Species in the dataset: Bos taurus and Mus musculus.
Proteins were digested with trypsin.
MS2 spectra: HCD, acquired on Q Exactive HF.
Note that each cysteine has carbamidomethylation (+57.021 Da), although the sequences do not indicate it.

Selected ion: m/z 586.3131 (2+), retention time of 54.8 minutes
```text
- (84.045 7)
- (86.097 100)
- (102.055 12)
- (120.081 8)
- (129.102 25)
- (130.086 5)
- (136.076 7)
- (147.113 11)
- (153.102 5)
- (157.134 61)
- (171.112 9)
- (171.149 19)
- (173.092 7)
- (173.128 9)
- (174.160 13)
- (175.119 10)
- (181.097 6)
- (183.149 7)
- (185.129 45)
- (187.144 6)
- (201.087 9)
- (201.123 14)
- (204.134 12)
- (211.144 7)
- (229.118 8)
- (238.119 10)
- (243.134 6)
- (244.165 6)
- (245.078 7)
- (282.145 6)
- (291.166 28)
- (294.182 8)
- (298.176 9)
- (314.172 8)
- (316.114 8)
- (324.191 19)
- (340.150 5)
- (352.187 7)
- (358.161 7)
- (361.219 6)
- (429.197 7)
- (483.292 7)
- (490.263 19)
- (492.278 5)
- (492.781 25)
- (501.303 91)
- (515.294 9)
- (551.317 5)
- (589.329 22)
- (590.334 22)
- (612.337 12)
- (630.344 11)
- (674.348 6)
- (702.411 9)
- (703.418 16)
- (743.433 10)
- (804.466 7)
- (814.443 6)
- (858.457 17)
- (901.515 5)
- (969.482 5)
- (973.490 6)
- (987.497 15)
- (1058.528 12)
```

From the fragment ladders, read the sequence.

The 2+ precursor at m/z 586.3131 corresponds to a neutral mass of 1170.612 Da.

In the y series, reading runs from the C-terminus and begins at water plus a proton (19.018):
y1 147.113: +128.095 = K
y2 204.134: +57.021 = G
y3 291.166: +87.032 = S
y5 501.303: +210.137 = a gap (could be L/I + P, in either order)
y6 630.344: +129.041 = E
y7 743.433: +113.089 = L/I
y8 858.457: +115.024 = D
y9 987.497: +129.040 = E
y10 1058.528: +71.031 = A
From: last y ion; to: whole peptide (MH+); difference: 113.09 = L/I

For the b series, read from the N-terminus and start from a proton (1.007):
b2 185.129: +184.122 = a gap (could be A + L/I, in either order)
b3 314.172: +129.043 = E
b4 429.197: +115.025 = D

Putting the steps together: LAEDLE(210.137 Da)SGK. This is not a full sequence. Read L as L or I.

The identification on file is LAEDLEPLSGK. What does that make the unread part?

- PL: calculated 210.137, observed 210.137
Whole peptide: calculated 1170.613 Da, measured 1170.612.

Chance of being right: 99%
Peaks accounted for: [(84.045, "E-H2O immonium"), (86.097, "L/I immonium"), (102.055, "E immonium"), (129.102, "y1-H2O+"), (130.086, "y1-NH3+"), (147.113, "y1+"), (157.134, "a2+"), (173.092, "int(AE-CO)"), (173.128, "int(LS-CO)"), (183.149, "int(PL-CO)"), (185.129, "b2+"), (201.087, "int(AE)"), (201.123, "int(LS)"), (204.134, "y2+"), (211.144, "int(PL)"), (229.118, "int(DL)"), (243.134, "int(LE)"), (245.078, "int(ED)"), (291.166, "y3+"), (298.176, "int(PLS)"), (314.172, "b3+"), (316.114, "int(AED)"), (340.150, "int(EDL-H2O)"), (358.161, "int(EDL)"), (429.197, "b4+"), (483.292, "y5-H2O+"), (501.303, "y5+"), (612.337, "y6-H2O+"), (630.344, "y6+"), (743.433, "y7+"), (858.457, "y8+"), (969.482, "y9-H2O+"), (987.497, "y9+"), (1058.528, "y10+")]